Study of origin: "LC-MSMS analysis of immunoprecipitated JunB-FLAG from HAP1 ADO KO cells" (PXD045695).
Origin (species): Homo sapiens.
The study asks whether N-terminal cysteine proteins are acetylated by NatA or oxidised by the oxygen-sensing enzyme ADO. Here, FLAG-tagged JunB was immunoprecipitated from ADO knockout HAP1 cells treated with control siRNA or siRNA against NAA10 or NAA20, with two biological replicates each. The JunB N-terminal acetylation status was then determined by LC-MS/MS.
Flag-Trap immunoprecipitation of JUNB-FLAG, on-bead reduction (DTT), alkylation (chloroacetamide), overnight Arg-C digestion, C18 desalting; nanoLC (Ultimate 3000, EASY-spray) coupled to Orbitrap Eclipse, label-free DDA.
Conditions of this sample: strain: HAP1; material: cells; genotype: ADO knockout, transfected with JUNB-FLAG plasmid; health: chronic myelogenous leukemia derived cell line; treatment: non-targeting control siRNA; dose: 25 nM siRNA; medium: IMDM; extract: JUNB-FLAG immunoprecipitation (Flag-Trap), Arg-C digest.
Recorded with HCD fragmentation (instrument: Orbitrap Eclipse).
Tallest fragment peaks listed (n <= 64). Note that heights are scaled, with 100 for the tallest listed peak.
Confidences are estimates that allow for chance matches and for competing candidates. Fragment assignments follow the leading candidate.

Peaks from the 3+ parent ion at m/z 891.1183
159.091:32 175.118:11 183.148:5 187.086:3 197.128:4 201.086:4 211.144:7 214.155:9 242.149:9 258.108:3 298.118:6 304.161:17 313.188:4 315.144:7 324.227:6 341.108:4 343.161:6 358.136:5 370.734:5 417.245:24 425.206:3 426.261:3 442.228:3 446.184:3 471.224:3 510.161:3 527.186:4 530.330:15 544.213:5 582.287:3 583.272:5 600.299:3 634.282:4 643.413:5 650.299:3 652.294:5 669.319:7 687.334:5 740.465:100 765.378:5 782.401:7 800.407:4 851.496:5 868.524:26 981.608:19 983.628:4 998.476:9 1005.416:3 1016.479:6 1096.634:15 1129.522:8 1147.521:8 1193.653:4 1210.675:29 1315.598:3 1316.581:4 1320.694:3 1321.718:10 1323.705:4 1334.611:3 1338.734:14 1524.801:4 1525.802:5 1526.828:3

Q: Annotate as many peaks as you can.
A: y1 = 175.118 | y2 = 304.161 | y3 = 417.245 | y4 = 530.330 | y5 = 643.413 | y6 = 740.465 | y6++ = 370.734 | y7 = 868.524 | y8 = 981.608 | y9 = 1096.634 | y10 = 1210.675 | y11 = 1338.734 | y12 = 1524.801 | b2 = 242.149 | b3 = 313.188 | b4 = 442.228 | b6 = 600.299 | b7 = 687.334 | b8 = 800.407 | b10 = 1016.479 | b11 = 1147.521 | y7-NH3 = 851.496 | y10-NH3 = 1193.653 | y11-NH3 = 1321.718 | b4-NH3 = 425.206 | b6-H2O = 582.287 | b6-NH3 = 583.272 | b7-H2O = 669.319 | b8-H2O = 782.401 | b10-H2O = 998.476 | b11-H2O = 1129.522 | b12-H2O = 1315.598 | b12-NH3 = 1316.581 | a2 = 214.155 | PL-CO internal = 183.148 | AE internal = 201.086 | PL internal = 211.144 | AEG internal = 258.108 | WQ internal = 315.144 | PLL internal = 324.227 | NDL internal = 343.161 | QND internal = 358.136 | MWQ internal = 446.184 | WQND internal = 544.213 | Imm-W = 159.091 | y12 isotope = 1525.802

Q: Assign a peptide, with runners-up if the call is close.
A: QIAEGTSISEMWQNDLQPLLIER [almost certain]

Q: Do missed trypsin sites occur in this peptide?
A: No site was missed.